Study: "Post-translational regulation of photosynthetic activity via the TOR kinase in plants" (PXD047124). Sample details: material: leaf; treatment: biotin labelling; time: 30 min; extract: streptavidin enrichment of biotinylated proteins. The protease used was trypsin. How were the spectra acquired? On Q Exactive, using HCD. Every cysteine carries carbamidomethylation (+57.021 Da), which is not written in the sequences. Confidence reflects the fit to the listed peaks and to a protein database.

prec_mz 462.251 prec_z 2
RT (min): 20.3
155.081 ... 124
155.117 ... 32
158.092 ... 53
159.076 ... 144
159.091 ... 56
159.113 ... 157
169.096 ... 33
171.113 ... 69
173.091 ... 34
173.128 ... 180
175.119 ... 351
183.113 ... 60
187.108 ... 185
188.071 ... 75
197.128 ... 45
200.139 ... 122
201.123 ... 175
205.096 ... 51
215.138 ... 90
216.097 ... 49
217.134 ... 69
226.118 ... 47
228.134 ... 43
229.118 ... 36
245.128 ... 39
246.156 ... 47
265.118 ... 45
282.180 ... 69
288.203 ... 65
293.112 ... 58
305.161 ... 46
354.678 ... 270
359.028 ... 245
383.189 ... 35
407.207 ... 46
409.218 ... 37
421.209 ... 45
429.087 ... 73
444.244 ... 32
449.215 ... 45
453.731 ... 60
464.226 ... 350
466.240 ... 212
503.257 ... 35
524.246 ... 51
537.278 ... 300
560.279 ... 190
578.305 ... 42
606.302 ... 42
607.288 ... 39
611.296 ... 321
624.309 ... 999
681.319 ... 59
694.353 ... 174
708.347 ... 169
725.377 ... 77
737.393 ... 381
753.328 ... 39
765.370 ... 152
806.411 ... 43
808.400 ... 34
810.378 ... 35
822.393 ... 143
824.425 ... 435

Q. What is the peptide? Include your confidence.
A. VSISAGSFR
Assignment confidence: 99%

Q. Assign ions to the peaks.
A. 175.119 (y1), 409.218 (y3), 466.240 (y4), 537.278 (y5), 624.309 (y6), 737.393 (y7), 824.425 (y8), 187.108 (b2), 158.092 (y1-NH3), 305.161 (y2-NH3), 449.215 (y4-NH3), 606.302 (y6-H2O), 607.288 (y6-NH3), 806.411 (y8-H2O), 169.096 (b2-H2O), 282.180 (b3-H2O), 159.113 (a2), 173.128 (internal-SI-CO), 183.113 (internal-SI-H2O), 201.123 (internal-SI)
Likely also present: TGGPFGTMR, 2+, precursor 462.22. Ions: 159.076 (b2), 216.097 (b3), 407.207 (y3), 464.226 (y4), 611.296 (y5), 708.347 (y6), 765.370 (y7), 822.393 (y8)